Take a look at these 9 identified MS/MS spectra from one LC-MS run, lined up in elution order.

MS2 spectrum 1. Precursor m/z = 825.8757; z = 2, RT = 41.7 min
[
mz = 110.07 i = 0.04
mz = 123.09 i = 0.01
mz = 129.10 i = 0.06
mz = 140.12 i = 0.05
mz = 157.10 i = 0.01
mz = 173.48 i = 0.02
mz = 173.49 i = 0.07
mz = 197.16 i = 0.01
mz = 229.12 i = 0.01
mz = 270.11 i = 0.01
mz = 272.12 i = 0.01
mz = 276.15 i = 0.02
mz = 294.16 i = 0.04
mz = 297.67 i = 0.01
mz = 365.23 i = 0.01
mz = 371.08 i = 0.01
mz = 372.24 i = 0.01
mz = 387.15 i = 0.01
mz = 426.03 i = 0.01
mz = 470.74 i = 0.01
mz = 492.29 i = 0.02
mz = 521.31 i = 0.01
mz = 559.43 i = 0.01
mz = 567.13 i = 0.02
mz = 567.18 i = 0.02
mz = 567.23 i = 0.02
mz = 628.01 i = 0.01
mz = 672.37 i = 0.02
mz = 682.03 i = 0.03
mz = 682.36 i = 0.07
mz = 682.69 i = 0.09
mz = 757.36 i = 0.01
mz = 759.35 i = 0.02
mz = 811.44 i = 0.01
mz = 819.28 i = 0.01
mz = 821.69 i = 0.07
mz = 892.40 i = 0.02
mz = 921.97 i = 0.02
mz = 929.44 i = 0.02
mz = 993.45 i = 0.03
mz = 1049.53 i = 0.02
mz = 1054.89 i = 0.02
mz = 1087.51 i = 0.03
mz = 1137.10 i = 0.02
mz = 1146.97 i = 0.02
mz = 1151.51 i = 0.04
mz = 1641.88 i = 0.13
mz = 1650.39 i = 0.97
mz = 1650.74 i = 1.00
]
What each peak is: 892.40 -> y8, 993.45 -> y9 +T, 1151.51 -> y11 +GT, 157.10 -> b2 +GV, 272.12 -> b3 +D, 387.15 -> b4 +D, 759.35 -> b8, 229.12 -> y2-NH3, 929.44 -> y9-CH4SO, 1087.51 -> y11-CH4SO, 129.10 -> a2, 1650.74 -> prec
Match: GVDDLGTTGRGNDM[+15.9949]QV [fairly high, 90%]
Formula: C64H107N21O28S; Mass error: +3.2 ppm; Bond coverage: 6 of 15; Protein: NADH-ubiquinone oxidoreductase 75 kDa subunit, mitochondrial (NDUFS1, P28331); Location: 191-206

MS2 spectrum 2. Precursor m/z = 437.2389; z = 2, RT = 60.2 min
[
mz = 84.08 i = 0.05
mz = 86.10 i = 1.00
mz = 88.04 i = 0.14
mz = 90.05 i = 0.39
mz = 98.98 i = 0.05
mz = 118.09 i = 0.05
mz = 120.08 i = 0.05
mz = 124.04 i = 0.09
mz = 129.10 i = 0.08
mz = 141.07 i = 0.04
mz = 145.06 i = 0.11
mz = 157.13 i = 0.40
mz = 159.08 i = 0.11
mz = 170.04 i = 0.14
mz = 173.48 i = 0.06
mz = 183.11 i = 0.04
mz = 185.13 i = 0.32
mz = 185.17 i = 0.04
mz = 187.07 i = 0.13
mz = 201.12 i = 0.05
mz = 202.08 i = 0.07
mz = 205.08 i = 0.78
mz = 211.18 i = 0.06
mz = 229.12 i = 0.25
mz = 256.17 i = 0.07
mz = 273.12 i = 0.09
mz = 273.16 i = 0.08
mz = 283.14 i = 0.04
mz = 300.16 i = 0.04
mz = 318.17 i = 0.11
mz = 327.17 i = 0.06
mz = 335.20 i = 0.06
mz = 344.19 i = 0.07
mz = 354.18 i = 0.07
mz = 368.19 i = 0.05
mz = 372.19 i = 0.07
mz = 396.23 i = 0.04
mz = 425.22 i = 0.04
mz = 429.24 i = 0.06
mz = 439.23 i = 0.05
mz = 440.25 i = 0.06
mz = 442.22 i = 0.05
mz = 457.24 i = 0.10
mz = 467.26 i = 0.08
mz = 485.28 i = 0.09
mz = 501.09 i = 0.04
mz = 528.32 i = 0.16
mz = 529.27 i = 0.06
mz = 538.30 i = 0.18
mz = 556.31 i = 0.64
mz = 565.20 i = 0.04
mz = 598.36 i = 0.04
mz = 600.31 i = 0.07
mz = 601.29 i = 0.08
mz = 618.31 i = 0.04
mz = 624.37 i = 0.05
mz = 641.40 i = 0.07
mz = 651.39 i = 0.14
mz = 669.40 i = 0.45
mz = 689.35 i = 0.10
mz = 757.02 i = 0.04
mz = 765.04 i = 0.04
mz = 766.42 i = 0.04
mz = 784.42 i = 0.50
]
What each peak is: 90.05 -> y1 +A, 205.08 -> y2 +D, 318.17 -> y3 +L, 618.31 -> y7, 689.35 -> y8 +A, 185.13 -> b2 +AL, 256.17 -> b3 +A, 457.24 -> b6 +SGG, 556.31 -> b7 +V, 669.40 -> b8 +L, 784.42 -> b9 +D, 187.07 -> y2-H2O, 300.16 -> y3-H2O, 600.31 -> y7-H2O, 439.23 -> b6-H2O, 538.30 -> b7-H2O, 651.39 -> b8-H2O, 766.42 -> b9-H2O, 157.13 -> a2, 429.24 -> a6, 528.32 -> a7, 641.40 -> a8, 141.07 -> int(AS-H2O), 145.06 -> int(SG), 159.08 -> int(AS), 201.12 -> int(LD-CO), 202.08 -> int(SGG), 229.12 -> int(LD), 273.12 -> int(ASGG), 86.10 -> imm(L/I), 88.04 -> imm(D)
Match: ALASGGVLDA [high, 99%]
Formula: C37H64N10O14; Mass error: +3.3 ppm; Bond coverage: 6 of 9; Protein: Beta-1,4-glucuronyltransferase 1 (B4GAT1, O43505); Location: 66-75

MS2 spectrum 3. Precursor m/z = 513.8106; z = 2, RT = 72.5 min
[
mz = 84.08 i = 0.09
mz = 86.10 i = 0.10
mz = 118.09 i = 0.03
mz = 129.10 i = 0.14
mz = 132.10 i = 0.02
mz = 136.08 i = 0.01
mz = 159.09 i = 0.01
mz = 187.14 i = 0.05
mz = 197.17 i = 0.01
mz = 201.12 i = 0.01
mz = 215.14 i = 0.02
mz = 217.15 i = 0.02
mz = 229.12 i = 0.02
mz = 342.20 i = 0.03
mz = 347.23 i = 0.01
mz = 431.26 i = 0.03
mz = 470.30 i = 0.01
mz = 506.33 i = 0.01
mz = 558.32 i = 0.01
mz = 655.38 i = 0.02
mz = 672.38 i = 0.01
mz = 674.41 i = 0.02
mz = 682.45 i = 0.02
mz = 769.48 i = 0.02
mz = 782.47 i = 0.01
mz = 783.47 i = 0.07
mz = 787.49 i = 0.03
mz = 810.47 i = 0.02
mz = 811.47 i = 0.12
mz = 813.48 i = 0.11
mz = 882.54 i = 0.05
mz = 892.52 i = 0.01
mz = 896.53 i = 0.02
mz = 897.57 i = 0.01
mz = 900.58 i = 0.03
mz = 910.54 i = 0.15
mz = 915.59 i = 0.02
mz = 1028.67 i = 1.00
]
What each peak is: 118.09 -> y1 +V, 217.15 -> y2 +V, 470.30 -> y5 +GPV, 215.14 -> b2 +TL, 810.47 -> b7, 187.14 -> a2, 782.47 -> a7, 86.10 -> imm(L/I), 159.09 -> imm(W)
Match: TLWRGPVVV [fairly high, 90%]
Formula: C49H79N13O11; Mass error: +4.3 ppm; Bond coverage: 4 of 8; Protein: Metalloreductase STEAP2 (STEAP2, Q8NFT2); Location: 210-218

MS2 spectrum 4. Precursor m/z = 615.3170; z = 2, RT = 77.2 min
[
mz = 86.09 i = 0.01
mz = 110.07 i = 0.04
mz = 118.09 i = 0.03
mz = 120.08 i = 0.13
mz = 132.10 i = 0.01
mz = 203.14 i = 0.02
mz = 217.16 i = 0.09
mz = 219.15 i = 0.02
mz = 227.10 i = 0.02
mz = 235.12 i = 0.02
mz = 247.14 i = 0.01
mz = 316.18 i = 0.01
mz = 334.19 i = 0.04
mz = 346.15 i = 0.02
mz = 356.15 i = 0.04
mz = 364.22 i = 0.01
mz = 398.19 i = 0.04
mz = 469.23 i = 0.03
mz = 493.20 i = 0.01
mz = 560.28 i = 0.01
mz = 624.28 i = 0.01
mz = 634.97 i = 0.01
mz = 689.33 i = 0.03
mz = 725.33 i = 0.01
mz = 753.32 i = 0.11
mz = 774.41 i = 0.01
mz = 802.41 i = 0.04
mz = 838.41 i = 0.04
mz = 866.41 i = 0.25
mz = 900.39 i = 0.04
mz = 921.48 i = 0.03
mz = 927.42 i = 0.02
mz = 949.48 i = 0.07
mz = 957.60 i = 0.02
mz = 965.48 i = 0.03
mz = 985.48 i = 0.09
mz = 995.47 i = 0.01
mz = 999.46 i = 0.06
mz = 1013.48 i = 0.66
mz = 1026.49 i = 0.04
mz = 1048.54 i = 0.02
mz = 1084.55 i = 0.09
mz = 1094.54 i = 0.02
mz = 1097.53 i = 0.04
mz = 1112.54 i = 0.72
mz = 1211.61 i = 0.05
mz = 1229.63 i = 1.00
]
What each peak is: 118.09 -> y1 +V, 217.16 -> y2 +V, 364.22 -> y3 +F, 398.19 -> b3 +LM[+15.9949]H, 624.28 -> b5 +PE, 753.32 -> b6 +E, 866.41 -> b7 +L, 1013.48 -> b8 +F, 1112.54 -> b9 +V, 334.19 -> b3-CH4SO, 560.28 -> b5-CH4SO, 689.33 -> b6-CH4SO, 802.41 -> b7-CH4SO, 949.48 -> b8-CH4SO, 995.47 -> b8-H2O, 1048.54 -> b9-CH4SO, 1094.54 -> b9-H2O, 725.33 -> a6, 838.41 -> a7, 985.48 -> a8, 1084.55 -> a9, 1229.63 -> prec, 219.15 -> int(FV-CO), 227.10 -> int(PE), 235.12 -> int(HP), 247.14 -> int(FV), 356.15 -> int(PEE), 469.23 -> int(PEEL), 493.20 -> int(HPEE), 110.07 -> imm(H), 120.08 -> imm(F)
Match: LM[+15.9949]HPEELFVV [high, 99%]
Formula: C57H88N12O16S; Mass error: +2.6 ppm; Bond coverage: 6 of 9; Protein: General transcription factor II-I repeat domain-containing protein 1 (GTF2IRD1, Q9UHL9); Location: 595-604

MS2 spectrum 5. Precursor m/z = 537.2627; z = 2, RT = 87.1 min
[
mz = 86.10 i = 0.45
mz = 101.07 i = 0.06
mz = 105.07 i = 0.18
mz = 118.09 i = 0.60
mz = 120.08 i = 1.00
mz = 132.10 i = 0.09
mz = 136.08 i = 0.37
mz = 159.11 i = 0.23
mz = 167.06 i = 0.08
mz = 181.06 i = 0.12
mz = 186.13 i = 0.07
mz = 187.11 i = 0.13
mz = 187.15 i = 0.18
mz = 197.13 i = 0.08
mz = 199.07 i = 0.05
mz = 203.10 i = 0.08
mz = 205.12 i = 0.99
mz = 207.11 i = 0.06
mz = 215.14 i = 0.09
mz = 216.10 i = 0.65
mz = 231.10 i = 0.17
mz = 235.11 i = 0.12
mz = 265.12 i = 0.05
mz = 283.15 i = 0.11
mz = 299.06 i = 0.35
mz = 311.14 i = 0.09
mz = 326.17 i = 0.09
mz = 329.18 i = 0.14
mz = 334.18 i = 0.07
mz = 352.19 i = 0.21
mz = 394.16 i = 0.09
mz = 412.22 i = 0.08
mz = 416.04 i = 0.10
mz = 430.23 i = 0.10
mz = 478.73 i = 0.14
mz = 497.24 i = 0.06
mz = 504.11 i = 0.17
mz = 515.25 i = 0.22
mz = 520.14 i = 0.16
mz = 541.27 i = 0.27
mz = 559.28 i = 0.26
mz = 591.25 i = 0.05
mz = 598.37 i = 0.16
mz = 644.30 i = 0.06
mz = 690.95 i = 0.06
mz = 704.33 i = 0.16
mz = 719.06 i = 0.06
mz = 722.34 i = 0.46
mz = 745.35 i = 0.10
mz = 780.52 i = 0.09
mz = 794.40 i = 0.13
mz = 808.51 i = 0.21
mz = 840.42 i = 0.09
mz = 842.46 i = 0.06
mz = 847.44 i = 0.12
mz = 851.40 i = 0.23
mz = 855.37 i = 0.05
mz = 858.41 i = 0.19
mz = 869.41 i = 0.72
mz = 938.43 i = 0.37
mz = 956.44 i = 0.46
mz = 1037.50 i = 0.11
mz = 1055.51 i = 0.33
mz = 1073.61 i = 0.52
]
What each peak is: 118.09 -> y1 +V, 205.12 -> y2 +S, 352.19 -> y3 +F, 515.25 -> y4 +Y, 644.30 -> y5 +E, 745.35 -> y6 +T, 216.10 -> b2 +SQ, 329.18 -> b3 +I, 430.23 -> b4 +T, 559.28 -> b5 +E, 722.34 -> b6 +Y, 869.41 -> b7 +F, 956.44 -> b8 +S, 187.11 -> y2-H2O, 334.18 -> y3-H2O, 497.24 -> y4-H2O, 840.42 -> y7-H2O, 199.07 -> b2-NH3, 412.22 -> b4-H2O, 541.27 -> b5-H2O, 704.33 -> b6-H2O, 851.40 -> b7-H2O, 938.43 -> b8-H2O, 187.15 -> int(IT-CO), 197.13 -> int(IT-H2O), 203.10 -> int(TE-CO), 207.11 -> int(FS-CO), 215.14 -> int(IT), 231.10 -> int(TE), 235.11 -> int(FS), 283.15 -> int(YF-CO), 311.14 -> int(YF), 394.16 -> int(TEY), 86.10 -> imm(L/I), 101.07 -> imm(Q), 120.08 -> imm(F), 136.08 -> imm(Y)
Match: SQITEYFSV [high, 99%]
Formula: C49H72N10O17; Mass error: +2.9 ppm; Bond coverage: 7 of 8; Protein: CCR4-NOT transcription complex subunit 11 (CNOT11, Q9UKZ1); Location: 389-397

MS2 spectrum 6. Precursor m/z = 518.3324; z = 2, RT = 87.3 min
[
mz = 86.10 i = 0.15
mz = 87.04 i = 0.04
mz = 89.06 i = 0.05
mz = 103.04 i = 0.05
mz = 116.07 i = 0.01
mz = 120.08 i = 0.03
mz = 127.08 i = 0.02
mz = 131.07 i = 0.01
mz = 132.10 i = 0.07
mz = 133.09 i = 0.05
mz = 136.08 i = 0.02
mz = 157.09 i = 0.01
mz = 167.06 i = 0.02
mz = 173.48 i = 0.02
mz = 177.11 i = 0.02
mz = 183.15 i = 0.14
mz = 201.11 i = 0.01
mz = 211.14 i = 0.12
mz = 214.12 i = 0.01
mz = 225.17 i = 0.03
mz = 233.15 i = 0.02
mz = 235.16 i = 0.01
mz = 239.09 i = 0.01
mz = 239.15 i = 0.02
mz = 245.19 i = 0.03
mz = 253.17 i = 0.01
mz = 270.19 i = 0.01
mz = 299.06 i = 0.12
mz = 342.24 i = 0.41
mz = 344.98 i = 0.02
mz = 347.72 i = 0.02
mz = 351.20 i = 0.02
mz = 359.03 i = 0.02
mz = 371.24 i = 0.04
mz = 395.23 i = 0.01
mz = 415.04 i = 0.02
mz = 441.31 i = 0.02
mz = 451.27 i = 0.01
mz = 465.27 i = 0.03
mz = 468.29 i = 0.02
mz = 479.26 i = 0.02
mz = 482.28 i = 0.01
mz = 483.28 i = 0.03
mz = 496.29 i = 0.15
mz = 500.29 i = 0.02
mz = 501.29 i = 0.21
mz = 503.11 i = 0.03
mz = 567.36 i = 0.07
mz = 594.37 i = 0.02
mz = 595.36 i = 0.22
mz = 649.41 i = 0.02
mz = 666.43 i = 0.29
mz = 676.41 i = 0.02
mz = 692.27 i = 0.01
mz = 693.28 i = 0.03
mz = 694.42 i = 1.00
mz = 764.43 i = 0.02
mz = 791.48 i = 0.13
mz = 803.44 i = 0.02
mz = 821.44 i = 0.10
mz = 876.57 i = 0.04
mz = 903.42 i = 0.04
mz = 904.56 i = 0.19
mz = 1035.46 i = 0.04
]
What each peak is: 132.10 -> y1 +L, 245.19 -> y2 +L, 342.24 -> y3 +P, 441.31 -> y4 +V, 270.19 -> b2 +RL, 496.29 -> b4 +PE, 595.36 -> b5 +V, 694.42 -> b6 +V, 347.72 -> b6++, 791.48 -> b7 +P, 904.56 -> b8 +L, 253.17 -> b2-NH3, 479.26 -> b4-NH3, 676.41 -> b6-H2O, 468.29 -> a4, 567.36 -> a5, 666.43 -> a6, 876.57 -> a8, 183.15 -> int(LP-CO), 211.14 -> int(LP), 86.10 -> imm(L/I)
Match: RLPEVVPLL [high, 99%]
Formula: C49H86N12O12; Mass error: +1.4 ppm; Bond coverage: 6 of 8; Protein: Leucine-rich repeat-containing protein 37B (LRRC37B, Q96QE4); Location: 130-138

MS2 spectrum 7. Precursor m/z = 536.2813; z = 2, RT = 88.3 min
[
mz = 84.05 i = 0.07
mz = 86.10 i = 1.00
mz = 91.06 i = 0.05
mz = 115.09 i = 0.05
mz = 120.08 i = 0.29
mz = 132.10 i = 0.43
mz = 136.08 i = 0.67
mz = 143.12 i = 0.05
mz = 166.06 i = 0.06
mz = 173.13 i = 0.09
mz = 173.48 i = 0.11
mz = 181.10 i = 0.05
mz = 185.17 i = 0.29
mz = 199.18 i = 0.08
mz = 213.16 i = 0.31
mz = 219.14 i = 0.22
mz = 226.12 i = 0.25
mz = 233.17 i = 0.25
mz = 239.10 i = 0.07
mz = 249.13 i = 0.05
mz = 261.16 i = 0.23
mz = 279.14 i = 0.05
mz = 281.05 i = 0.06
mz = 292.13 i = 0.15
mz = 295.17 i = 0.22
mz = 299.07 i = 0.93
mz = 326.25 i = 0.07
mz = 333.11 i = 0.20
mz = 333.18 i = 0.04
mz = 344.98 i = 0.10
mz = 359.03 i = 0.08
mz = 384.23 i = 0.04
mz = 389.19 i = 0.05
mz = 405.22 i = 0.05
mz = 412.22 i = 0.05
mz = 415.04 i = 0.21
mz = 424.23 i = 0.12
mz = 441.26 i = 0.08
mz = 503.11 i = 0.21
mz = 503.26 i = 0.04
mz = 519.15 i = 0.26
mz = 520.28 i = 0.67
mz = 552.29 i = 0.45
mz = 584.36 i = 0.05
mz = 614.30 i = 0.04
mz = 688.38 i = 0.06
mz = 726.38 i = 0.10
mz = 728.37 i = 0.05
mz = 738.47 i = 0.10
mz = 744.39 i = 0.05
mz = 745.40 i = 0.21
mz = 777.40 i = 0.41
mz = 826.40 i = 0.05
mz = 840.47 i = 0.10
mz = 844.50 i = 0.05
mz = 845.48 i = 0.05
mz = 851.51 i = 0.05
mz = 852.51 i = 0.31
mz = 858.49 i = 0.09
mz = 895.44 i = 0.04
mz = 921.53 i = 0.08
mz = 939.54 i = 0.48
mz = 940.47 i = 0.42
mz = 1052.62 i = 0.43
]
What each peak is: 132.10 -> y1 +L, 295.17 -> y2 +Y, 520.28 -> y4 +PQ, 261.16 -> b2 +FL, 424.23 -> b3 +Y, 552.29 -> b4 +Q, 777.40 -> b6 +PQ, 940.47 -> b7 +Y, 405.22 -> y3-H2O, 503.26 -> y4-NH3, 233.17 -> a2, 226.12 -> int(QP), 292.13 -> int(YQ), 389.19 -> int(YQP), 84.05 -> imm(Q-NH3), 86.10 -> imm(L/I), 120.08 -> imm(F), 136.08 -> imm(Y)
Match: FLYQPQYL [high, 99%]
Formula: C54H74N10O13; Mass error: +4.1 ppm; Bond coverage: 5 of 7; Protein: Eukaryotic translation initiation factor 3 subunit E (EIF3E, P60228); Location: 236-243
Apparently also in the isolation window: VLLGPSGLNSI (2+, m/z 535.32): 213.16 -> b2, 219.14 -> y2, 326.25 -> b3, 333.18 -> y3, 744.39 -> y8, 851.51 -> b9

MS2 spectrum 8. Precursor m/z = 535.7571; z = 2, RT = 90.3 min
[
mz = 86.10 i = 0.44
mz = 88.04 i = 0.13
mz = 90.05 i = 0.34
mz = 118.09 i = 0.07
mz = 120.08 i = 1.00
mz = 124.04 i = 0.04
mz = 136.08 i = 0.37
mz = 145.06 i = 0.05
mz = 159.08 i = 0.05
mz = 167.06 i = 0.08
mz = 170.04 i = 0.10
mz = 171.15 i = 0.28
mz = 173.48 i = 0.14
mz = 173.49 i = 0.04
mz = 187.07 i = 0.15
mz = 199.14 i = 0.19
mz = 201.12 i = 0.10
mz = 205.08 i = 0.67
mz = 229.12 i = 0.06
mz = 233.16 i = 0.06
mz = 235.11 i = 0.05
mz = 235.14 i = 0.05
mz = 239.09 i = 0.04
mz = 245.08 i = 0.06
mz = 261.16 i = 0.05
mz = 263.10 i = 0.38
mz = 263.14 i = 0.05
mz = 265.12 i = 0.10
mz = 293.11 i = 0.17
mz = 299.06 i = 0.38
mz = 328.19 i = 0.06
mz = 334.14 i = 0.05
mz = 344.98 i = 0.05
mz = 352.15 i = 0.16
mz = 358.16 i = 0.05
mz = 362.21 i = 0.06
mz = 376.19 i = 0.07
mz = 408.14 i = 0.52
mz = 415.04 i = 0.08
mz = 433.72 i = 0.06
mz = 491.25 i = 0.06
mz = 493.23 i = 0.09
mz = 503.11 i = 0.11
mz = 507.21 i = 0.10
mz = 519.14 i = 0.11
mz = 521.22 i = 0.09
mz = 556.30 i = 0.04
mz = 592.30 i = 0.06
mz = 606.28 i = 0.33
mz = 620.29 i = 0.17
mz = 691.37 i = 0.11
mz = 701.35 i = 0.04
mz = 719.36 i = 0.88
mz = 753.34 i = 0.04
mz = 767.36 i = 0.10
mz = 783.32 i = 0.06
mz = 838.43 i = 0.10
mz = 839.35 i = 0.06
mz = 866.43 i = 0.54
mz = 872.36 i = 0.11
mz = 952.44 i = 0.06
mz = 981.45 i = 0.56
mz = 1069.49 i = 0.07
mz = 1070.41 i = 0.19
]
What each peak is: 90.05 -> y1 +A, 205.08 -> y2 +D, 352.15 -> y3 +F, 872.36 -> y7, 199.14 -> b2 +VV, 362.21 -> b3 +Y, 491.25 -> b4 +E, 606.28 -> b5 +D, 719.36 -> b6 +I, 866.43 -> b7 +F, 981.45 -> b8 +D, 187.07 -> y2-H2O, 334.14 -> y3-H2O, 701.35 -> b6-H2O, 171.15 -> a2, 691.37 -> a6, 838.43 -> a7, 201.12 -> int(DI-CO), 229.12 -> int(DI), 233.16 -> int(IF-CO), 235.11 -> int(FD-CO), 235.14 -> int(VY-CO), 245.08 -> int(ED), 261.16 -> int(IF), 263.10 -> int(FD), 263.14 -> int(VY), 265.12 -> int(YE-CO), 293.11 -> int(YE), 358.16 -> int(EDI), 376.19 -> int(DIF), 408.14 -> int(YED), 507.21 -> int(VYED), 521.22 -> int(YEDI), 86.10 -> imm(L/I), 88.04 -> imm(D), 120.08 -> imm(F), 136.08 -> imm(Y)
Match: VVYEDIFDA [high, 99%]
Formula: C50H71N9O17; Mass error: +2.7 ppm; Bond coverage: 7 of 8; Protein: Splicing factor 3B subunit 6 (SF3B6, Q9Y3B4); Location: 62-70

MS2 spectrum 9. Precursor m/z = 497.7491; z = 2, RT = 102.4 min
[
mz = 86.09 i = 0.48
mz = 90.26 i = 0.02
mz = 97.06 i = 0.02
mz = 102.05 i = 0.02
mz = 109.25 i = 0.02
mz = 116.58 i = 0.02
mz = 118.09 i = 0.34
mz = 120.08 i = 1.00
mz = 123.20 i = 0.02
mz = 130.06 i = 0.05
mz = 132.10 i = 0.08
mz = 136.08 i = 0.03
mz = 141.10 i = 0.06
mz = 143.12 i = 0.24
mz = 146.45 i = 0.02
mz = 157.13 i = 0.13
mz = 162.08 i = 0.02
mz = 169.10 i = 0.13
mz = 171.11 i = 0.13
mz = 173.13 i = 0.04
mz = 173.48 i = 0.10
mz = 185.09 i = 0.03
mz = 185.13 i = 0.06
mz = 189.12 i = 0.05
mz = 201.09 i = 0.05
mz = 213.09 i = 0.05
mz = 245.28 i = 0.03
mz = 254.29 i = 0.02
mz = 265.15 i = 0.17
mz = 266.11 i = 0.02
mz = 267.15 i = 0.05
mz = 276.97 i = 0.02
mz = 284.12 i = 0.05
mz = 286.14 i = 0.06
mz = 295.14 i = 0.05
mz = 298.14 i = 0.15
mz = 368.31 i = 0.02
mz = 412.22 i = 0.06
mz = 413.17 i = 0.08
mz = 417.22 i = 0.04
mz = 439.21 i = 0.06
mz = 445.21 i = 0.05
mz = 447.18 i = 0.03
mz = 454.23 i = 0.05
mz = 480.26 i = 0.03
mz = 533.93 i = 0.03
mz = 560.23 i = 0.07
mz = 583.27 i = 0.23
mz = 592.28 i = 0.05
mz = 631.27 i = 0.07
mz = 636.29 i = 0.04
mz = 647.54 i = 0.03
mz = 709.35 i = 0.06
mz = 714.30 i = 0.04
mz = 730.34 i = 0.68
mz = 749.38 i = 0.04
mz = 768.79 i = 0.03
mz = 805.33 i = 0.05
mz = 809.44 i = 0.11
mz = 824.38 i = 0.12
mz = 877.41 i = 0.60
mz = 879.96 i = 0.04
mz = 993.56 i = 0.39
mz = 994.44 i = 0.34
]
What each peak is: 118.09 -> y1 +V, 265.15 -> y2 +F, 412.22 -> y3 +F, 709.35 -> y6 +PAE, 824.38 -> y7 +D, 171.11 -> b2 +AV, 286.14 -> b3 +D, 454.23 -> b5 +PA, 583.27 -> b6 +E, 730.34 -> b7 +F, 877.41 -> b8 +F, 143.12 -> a2, 141.10 -> int(PA-CO), 169.10 -> int(PA), 185.09 -> int(DP-CO), 201.09 -> int(AE), 213.09 -> int(DP), 267.15 -> int(FF-CO), 284.12 -> int(DPA), 295.14 -> int(FF), 298.14 -> int(PAE), 413.17 -> int(DPAE), 445.21 -> int(PAEF), 592.28 -> int(PAEFF), 102.05 -> imm(E), 120.08 -> imm(F)
Match: AVDPAEFFV [high, 99%]
Formula: C48H67N9O14; Mass error: +2.9 ppm; Bond coverage: 6 of 8; Protein: Small ribosomal subunit protein mS26 (MRPS26, Q9BYN8); Location: 47-55

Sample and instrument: The sample originates from Homo sapiens. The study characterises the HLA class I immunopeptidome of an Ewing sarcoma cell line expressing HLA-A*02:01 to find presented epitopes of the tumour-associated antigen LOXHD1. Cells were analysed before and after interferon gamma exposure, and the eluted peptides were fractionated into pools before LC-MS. Sample conditions: run type: fraction series; strain: SK-N-MC expressing HLA-A*02:01; material: cells; health: Ewing sarcoma; treatment: untreated; extract: HLA class I peptides (bb7.2 immunoprecipitation); fraction: 6. The peptides were analyzed without enzymatic digestion. MS/MS acquired on Orbitrap Fusion.